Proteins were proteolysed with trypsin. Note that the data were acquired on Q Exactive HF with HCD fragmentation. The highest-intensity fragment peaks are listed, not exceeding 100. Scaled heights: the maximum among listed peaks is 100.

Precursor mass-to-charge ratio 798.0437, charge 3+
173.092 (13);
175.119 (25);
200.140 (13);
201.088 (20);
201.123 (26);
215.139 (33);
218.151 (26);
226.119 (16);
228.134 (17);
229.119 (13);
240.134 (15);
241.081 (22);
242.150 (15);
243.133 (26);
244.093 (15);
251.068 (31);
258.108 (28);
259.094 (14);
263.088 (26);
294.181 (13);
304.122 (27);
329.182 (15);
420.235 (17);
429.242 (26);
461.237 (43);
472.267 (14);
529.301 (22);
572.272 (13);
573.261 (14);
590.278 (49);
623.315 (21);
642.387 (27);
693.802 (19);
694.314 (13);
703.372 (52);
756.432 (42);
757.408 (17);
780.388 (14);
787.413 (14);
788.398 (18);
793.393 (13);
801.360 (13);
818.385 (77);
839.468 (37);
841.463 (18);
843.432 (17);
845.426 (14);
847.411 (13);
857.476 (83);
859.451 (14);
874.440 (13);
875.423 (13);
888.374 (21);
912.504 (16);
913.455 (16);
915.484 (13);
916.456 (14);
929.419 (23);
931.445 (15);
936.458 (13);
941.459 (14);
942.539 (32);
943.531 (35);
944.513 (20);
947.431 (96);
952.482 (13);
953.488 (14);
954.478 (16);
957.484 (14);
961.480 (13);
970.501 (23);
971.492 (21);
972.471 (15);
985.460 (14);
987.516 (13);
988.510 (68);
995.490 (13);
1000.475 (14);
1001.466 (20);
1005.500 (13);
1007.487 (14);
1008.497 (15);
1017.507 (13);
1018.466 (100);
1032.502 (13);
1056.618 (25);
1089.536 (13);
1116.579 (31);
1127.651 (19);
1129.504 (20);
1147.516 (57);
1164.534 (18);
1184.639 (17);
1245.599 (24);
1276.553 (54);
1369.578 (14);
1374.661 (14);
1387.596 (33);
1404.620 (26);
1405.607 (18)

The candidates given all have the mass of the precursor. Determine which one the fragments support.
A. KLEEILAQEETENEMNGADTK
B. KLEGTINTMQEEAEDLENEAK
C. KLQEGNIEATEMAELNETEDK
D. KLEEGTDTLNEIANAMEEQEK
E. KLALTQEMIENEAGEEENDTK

Candidate B, KLEGTINTMQEEAEDLENEAK. Matches among the b and y ions: 0 for A, 20 for B, 2 for C, 2 for D and 1 for E.

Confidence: 0.99
Fragment ions:
173.092 → EA-CO internal
200.140 → y(2)-H2O
201.088 → EA internal
201.123 → y(2)-NH3
215.139 → TI internal
218.151 → y(2)
228.134 → IN internal
229.119 → DL internal
241.081 → EE-H2O internal
243.133 → LE internal
244.093 → EN internal
258.108 → QE internal
259.094 → EE internal
329.182 → y(3)-H2O
420.235 → b(8)-H2O++
429.242 → b(8)++
461.237 → y(4)
529.301 → b(5)
572.272 → y(5)-H2O
573.261 → y(5)-NH3
590.278 → y(5)
623.315 → b(11)++
642.387 → b(6)
693.802 → y(12)-H2O++
703.372 → y(6)
756.432 → b(7)
801.360 → y(7)-NH3
818.385 → y(7)
839.468 → b(8)-H2O
857.476 → b(8)
929.419 → y(8)-H2O
947.431 → y(8)
970.501 → b(9)-H2O
971.492 → b(9)-NH3
988.510 → b(9)
1000.475 → y(9)-H2O
1018.466 → y(9)
1116.579 → b(10)
1129.504 → y(10)-H2O
1147.516 → y(10)
1245.599 → b(11)
1276.553 → y(11)
1374.661 → b(12)
1387.596 → y(12)-NH3
1404.620 → y(12)